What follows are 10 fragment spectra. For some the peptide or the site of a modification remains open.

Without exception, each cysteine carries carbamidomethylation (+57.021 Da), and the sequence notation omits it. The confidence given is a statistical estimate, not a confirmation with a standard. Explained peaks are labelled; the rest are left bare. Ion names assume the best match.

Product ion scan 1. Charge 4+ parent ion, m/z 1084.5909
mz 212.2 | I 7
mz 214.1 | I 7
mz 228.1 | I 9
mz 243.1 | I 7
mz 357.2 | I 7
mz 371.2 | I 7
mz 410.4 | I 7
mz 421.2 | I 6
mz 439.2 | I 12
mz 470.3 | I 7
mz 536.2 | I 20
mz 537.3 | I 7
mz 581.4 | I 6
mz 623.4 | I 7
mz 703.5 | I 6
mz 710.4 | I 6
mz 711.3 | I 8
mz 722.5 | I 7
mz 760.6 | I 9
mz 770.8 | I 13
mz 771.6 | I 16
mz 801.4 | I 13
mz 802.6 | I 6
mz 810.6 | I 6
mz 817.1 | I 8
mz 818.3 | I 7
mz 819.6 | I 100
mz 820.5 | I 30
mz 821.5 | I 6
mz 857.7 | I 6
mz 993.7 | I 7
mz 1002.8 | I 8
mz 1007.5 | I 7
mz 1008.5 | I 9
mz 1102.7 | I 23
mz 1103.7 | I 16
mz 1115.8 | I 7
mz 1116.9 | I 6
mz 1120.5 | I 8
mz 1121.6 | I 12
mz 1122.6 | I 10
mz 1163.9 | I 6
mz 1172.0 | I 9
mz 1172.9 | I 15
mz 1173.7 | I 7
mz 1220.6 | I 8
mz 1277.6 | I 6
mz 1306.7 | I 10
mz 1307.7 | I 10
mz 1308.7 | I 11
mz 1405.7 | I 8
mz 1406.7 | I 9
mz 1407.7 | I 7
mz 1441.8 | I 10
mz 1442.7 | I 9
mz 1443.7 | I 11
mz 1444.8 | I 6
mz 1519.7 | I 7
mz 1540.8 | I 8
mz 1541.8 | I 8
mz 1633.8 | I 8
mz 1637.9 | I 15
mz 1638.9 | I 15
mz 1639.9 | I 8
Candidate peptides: no peptide assigned

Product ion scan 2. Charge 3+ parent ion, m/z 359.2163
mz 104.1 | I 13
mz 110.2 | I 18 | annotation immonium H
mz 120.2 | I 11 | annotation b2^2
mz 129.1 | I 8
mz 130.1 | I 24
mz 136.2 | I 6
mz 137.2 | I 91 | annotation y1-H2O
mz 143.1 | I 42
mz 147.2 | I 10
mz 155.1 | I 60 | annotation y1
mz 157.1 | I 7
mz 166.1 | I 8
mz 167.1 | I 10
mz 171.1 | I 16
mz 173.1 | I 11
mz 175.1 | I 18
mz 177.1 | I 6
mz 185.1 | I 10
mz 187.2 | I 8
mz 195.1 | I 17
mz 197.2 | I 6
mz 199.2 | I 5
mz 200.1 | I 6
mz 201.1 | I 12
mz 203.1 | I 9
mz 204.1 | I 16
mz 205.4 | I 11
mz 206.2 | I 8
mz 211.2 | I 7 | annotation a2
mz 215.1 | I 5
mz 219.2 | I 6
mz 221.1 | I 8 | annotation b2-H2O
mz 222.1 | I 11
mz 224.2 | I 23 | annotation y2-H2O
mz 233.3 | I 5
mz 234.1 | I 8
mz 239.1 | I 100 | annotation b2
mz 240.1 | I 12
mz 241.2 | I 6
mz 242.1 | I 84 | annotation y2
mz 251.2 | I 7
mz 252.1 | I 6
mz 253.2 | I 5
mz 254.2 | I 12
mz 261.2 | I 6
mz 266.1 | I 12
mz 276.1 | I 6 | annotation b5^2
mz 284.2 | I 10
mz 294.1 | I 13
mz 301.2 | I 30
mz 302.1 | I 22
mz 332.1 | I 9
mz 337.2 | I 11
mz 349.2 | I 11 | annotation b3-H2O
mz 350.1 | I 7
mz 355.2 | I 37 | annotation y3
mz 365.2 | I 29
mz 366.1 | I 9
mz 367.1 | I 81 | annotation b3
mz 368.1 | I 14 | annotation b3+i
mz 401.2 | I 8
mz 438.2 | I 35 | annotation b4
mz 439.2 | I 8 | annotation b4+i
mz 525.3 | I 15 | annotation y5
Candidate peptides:
#1 THQALGILSK[+8.0142] (prob. 99%)

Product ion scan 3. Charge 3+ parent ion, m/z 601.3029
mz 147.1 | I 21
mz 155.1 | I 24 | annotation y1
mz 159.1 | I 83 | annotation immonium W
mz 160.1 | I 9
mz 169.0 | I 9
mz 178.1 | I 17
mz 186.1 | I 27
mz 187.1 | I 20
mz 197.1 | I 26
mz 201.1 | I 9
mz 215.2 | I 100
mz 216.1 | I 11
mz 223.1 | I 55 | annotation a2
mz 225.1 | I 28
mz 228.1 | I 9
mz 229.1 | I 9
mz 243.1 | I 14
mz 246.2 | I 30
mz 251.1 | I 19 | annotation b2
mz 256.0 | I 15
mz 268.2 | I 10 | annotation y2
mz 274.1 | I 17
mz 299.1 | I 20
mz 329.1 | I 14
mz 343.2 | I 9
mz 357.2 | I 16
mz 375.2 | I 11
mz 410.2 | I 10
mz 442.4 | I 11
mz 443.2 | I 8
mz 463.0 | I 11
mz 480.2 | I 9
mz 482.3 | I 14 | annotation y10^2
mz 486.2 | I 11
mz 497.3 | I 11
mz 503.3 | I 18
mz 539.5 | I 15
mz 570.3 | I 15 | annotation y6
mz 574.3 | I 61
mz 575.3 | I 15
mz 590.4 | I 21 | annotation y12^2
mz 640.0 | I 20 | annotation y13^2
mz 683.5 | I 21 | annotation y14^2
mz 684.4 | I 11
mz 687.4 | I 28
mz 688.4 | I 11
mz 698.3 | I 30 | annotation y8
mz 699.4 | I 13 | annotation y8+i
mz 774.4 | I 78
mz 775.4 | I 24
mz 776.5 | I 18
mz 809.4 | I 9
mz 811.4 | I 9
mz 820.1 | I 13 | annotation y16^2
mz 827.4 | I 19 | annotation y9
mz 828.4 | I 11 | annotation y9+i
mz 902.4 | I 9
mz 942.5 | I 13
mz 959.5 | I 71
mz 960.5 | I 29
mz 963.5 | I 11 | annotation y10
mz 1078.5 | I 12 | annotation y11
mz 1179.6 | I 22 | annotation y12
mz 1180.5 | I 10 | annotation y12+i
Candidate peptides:
#1 YSWSVTDK[+8.0142]EGAGSSALK[+8.0142] (prob. 99%)

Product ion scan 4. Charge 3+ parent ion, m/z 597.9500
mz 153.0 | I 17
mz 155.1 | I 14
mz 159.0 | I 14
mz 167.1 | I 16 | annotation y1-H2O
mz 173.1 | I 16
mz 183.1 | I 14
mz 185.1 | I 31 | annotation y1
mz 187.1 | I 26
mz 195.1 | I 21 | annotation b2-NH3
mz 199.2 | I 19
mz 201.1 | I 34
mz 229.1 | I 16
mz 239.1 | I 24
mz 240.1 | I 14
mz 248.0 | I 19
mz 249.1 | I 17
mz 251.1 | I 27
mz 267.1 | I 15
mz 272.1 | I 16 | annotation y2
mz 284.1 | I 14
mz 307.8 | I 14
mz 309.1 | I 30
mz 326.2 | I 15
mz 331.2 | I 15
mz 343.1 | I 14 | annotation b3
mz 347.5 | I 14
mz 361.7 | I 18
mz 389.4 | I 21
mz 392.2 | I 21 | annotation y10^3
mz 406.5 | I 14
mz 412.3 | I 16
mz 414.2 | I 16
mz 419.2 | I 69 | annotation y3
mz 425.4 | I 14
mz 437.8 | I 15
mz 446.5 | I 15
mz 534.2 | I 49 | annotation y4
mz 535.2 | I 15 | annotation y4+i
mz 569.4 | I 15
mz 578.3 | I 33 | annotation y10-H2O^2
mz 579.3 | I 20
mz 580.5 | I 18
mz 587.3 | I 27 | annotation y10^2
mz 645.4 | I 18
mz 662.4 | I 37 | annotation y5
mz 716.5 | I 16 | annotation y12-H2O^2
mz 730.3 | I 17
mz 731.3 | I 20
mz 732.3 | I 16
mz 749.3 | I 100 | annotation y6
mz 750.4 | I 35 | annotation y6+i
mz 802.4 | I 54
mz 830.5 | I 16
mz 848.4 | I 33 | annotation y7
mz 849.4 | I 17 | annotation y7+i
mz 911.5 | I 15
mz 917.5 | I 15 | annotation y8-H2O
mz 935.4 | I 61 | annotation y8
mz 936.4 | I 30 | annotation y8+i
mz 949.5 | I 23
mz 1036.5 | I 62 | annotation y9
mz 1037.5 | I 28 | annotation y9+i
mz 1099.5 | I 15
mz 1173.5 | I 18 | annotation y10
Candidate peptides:
#1 NPMYIHTSVSQDFSR[+10.0083] (prob. 99%)

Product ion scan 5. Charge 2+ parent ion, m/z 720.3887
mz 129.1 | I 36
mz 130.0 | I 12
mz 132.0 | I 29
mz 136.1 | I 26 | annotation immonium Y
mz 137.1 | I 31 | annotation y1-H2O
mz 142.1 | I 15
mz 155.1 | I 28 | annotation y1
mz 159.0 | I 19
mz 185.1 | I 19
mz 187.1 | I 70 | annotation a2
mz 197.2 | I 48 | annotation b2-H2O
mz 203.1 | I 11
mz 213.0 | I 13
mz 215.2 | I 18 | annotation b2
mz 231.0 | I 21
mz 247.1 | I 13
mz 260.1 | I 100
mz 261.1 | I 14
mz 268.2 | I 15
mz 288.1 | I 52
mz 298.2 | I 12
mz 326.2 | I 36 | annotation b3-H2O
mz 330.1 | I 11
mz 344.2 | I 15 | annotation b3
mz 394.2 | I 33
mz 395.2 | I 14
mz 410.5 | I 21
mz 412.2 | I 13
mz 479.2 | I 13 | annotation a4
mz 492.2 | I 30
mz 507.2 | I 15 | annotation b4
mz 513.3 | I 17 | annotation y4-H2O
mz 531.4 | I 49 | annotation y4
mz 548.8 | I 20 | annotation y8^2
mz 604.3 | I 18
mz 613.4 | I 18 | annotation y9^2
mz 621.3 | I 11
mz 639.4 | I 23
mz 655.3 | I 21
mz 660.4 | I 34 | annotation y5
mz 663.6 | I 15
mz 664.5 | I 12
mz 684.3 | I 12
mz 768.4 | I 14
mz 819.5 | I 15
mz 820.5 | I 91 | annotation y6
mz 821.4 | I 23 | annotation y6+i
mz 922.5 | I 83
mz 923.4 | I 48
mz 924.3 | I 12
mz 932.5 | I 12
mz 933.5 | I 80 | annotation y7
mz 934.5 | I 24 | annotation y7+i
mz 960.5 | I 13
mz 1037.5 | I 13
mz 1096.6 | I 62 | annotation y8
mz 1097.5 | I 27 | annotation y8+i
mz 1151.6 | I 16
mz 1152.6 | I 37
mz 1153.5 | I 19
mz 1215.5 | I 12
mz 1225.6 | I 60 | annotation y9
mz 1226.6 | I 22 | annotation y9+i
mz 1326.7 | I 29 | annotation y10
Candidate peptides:
#1 ITEYLCEPLR[+10.0083]K[+8.0142] (prob. 99%)

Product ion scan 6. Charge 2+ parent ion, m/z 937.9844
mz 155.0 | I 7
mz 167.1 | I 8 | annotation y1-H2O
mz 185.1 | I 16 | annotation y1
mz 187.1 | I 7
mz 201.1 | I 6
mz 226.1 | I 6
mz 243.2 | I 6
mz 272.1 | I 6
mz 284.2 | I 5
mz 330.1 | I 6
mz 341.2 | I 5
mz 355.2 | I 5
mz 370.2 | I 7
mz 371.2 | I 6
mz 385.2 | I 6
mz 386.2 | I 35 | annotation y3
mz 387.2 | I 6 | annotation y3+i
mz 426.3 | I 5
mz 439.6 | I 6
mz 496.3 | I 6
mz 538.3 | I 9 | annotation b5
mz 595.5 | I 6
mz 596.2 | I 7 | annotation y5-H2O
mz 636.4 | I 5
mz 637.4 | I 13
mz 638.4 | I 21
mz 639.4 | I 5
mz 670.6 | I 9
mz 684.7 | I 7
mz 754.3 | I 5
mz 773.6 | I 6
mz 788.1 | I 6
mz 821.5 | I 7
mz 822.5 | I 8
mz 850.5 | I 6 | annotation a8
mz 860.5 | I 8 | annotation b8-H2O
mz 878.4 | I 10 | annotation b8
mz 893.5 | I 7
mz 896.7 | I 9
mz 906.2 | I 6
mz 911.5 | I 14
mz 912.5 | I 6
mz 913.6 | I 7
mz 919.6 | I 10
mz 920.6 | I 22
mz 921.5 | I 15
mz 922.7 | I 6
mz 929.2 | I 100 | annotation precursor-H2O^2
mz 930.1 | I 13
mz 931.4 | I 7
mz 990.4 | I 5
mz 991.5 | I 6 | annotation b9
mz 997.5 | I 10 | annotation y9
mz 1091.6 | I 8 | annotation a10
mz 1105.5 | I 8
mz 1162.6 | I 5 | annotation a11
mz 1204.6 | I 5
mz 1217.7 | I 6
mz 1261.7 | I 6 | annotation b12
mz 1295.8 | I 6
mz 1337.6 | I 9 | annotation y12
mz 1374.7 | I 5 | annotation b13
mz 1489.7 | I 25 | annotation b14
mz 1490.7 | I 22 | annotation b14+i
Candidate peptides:
#1 R[+10.0083]GLSNPNELQAAIDSNR[+10.0083] (prob. 99%)

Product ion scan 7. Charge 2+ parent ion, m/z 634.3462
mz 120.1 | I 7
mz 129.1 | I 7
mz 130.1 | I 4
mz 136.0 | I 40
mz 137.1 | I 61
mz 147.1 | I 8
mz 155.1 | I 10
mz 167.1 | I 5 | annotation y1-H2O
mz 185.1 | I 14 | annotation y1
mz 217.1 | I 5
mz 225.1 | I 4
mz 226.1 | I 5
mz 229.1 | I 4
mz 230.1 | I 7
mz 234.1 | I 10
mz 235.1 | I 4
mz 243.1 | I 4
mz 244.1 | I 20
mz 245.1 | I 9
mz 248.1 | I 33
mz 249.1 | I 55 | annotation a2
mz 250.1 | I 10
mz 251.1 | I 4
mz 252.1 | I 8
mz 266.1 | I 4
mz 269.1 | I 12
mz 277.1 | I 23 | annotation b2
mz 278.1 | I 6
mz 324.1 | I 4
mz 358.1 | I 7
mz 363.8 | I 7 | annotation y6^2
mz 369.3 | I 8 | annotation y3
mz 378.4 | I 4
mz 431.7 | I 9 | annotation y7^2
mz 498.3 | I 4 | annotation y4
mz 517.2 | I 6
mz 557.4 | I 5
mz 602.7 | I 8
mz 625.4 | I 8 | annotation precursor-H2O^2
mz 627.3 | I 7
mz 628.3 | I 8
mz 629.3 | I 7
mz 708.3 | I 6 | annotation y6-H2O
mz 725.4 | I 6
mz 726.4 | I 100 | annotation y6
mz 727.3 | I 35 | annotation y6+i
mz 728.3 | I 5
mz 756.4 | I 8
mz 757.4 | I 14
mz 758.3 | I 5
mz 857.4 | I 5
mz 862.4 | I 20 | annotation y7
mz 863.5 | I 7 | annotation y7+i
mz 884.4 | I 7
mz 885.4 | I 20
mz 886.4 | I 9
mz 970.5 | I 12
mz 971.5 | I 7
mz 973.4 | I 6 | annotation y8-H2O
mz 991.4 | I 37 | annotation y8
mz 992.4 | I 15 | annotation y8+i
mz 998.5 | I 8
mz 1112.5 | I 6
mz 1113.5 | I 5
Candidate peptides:
#1 YLEK[+8.0142]PMEIAR[+10.0083] (prob. 99%)

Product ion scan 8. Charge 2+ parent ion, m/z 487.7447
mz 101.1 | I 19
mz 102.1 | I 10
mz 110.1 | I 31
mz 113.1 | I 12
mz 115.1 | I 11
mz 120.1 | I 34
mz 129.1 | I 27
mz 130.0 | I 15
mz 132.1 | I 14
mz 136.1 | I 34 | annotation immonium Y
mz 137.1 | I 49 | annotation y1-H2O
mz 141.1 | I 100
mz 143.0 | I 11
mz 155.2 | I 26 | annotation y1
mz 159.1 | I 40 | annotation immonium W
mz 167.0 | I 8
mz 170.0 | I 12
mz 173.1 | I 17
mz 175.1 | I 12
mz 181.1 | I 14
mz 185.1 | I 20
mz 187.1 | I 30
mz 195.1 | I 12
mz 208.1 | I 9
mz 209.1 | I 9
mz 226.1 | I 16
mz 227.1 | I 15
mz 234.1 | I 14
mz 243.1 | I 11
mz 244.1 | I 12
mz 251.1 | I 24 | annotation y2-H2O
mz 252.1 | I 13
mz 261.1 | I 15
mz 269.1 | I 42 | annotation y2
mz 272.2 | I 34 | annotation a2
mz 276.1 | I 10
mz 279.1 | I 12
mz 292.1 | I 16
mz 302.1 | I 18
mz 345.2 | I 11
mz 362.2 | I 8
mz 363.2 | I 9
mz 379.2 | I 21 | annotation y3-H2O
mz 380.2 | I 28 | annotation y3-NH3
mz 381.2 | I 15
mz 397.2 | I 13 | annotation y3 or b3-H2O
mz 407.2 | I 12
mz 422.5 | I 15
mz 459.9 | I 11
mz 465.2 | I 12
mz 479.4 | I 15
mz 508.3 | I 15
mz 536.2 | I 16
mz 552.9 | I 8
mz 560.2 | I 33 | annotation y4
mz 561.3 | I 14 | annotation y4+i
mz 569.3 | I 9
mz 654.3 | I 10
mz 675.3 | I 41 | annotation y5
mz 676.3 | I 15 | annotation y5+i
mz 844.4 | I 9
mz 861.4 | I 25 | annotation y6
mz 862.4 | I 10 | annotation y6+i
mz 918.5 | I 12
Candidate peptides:
#1 IWDYQNK[+8.0142] (prob. 99%)

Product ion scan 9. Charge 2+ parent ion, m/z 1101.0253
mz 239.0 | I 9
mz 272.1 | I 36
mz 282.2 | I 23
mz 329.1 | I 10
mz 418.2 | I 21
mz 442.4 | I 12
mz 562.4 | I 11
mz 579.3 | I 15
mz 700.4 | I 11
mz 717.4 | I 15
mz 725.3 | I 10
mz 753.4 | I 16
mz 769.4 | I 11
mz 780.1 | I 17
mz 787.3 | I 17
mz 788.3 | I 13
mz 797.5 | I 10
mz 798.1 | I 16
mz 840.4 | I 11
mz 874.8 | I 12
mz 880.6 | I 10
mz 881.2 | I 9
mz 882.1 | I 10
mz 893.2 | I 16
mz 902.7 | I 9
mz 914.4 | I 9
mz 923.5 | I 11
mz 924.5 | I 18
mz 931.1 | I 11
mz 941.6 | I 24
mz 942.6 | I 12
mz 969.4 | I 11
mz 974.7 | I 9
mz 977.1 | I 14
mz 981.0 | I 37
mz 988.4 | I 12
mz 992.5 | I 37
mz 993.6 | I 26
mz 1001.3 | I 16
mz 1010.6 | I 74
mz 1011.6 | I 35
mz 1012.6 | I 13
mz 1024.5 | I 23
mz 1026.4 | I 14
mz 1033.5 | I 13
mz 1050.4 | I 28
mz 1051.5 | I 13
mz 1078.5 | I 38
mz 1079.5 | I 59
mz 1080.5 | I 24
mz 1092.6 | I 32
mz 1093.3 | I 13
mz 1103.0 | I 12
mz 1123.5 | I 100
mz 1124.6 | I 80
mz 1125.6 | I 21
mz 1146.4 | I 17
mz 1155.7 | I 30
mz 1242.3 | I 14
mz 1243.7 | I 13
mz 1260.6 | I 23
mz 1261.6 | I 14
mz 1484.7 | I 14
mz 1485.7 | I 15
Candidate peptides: not identified

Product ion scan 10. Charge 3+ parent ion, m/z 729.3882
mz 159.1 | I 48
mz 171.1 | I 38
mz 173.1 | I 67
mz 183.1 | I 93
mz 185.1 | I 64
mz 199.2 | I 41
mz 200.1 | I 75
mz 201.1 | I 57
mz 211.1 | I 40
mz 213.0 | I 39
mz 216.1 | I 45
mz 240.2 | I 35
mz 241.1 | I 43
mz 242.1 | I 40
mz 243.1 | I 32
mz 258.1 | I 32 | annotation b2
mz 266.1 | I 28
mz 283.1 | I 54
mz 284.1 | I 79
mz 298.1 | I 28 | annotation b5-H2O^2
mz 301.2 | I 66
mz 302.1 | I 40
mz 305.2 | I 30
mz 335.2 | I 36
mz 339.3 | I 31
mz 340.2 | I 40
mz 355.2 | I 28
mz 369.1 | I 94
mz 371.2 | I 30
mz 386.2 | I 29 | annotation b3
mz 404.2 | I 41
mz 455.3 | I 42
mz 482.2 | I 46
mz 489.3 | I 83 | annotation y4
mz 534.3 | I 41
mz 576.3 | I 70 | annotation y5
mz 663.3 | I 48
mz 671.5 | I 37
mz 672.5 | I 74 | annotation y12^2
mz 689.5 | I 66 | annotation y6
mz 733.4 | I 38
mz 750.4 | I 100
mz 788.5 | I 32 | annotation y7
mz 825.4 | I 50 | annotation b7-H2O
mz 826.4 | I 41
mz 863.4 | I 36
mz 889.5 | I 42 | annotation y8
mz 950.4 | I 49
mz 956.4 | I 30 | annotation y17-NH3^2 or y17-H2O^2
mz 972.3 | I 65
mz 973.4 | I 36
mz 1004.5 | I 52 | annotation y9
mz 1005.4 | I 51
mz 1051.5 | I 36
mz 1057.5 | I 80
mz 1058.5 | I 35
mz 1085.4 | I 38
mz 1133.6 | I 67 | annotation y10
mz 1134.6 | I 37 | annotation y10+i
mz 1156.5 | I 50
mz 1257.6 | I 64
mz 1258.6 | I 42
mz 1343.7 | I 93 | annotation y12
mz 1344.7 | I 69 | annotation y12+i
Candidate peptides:
#1 QEQINTEPLEDTVLSPTK[+8.0142]K[+8.0142] (prob. 99%)

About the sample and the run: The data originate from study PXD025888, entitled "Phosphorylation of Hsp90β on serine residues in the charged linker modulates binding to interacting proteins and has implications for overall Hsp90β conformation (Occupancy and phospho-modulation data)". This one is from Homo sapiens. Hsp90β immunopurified, SDS-PAGE, trypsin/LysC digestion, SILAC heavy reference mixed 1:1; or miST digestion with TiO2 phosphopeptide enrichment. Orbitrap Fusion, nanoLC C18, PRM or DDA. Tandem mass spectra were obtained on Orbitrap Fusion. Fragment masses are of low resolution, good to about 0.5 m/z.